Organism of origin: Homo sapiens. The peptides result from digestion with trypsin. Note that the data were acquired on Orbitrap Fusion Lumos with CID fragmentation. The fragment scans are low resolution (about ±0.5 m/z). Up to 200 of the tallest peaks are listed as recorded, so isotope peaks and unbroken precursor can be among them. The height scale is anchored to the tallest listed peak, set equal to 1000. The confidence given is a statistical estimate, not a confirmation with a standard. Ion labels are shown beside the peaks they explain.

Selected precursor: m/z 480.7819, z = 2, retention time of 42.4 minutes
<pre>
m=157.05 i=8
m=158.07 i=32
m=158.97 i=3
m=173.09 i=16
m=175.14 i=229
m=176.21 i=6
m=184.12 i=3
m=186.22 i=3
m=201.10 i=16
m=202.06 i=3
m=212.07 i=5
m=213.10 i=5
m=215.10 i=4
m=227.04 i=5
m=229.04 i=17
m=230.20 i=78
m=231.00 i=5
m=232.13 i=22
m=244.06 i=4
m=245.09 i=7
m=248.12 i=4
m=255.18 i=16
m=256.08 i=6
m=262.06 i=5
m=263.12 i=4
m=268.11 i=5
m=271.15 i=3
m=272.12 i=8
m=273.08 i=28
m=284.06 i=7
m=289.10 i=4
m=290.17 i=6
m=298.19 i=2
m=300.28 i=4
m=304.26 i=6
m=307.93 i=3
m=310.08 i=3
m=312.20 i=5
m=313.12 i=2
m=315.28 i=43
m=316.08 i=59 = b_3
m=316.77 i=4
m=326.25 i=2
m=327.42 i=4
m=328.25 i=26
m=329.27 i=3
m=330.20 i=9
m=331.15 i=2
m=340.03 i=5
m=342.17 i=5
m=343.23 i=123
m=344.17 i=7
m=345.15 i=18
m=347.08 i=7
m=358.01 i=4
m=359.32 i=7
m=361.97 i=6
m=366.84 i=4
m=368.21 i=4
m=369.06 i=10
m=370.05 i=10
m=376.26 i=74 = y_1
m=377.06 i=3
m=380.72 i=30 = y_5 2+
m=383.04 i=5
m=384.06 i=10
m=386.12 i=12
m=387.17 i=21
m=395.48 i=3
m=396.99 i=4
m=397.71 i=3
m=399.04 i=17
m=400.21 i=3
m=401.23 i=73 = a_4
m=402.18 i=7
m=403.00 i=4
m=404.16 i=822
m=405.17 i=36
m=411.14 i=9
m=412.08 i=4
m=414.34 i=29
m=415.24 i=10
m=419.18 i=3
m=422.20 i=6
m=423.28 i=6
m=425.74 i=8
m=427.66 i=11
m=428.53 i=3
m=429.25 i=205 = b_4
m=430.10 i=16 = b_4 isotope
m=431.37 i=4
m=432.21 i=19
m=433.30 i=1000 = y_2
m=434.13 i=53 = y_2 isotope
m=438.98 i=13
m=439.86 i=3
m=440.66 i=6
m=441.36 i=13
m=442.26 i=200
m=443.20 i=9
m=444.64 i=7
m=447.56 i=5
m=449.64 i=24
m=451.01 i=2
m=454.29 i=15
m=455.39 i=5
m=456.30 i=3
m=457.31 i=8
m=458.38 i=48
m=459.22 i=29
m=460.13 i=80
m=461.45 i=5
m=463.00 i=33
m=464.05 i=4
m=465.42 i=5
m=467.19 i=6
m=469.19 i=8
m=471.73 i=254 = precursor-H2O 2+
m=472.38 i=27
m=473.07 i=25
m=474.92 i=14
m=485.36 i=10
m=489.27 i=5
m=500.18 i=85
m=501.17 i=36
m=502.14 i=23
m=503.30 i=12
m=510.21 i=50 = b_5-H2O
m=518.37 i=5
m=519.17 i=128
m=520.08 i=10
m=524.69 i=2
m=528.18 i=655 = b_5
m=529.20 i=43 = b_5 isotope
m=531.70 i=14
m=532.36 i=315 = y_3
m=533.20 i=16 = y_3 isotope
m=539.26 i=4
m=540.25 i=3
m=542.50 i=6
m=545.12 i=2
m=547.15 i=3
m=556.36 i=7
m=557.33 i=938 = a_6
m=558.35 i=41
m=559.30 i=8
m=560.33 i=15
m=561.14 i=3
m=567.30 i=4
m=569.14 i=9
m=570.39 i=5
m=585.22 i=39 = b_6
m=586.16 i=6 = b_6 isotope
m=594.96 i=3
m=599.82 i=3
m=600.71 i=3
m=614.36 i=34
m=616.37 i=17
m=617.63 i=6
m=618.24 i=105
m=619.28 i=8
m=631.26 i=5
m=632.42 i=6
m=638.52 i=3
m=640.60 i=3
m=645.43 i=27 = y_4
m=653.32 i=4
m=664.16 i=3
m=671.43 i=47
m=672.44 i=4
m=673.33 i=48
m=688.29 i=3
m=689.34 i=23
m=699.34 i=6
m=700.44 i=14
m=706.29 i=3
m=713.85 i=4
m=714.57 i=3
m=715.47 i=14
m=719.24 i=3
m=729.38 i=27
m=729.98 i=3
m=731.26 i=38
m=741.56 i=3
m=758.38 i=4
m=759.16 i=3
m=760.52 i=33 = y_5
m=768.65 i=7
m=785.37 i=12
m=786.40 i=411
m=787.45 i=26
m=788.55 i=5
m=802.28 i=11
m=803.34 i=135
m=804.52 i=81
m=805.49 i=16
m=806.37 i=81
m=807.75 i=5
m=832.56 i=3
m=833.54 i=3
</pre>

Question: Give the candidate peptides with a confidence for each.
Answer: {"AEDLVGK[+229.1629]": "90%"}

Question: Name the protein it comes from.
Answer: Complement C3 (C3, P01024), residues 316 to 322; it is shared, with other genes numbering 1.

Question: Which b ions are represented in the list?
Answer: b3, b4, b5 and b6.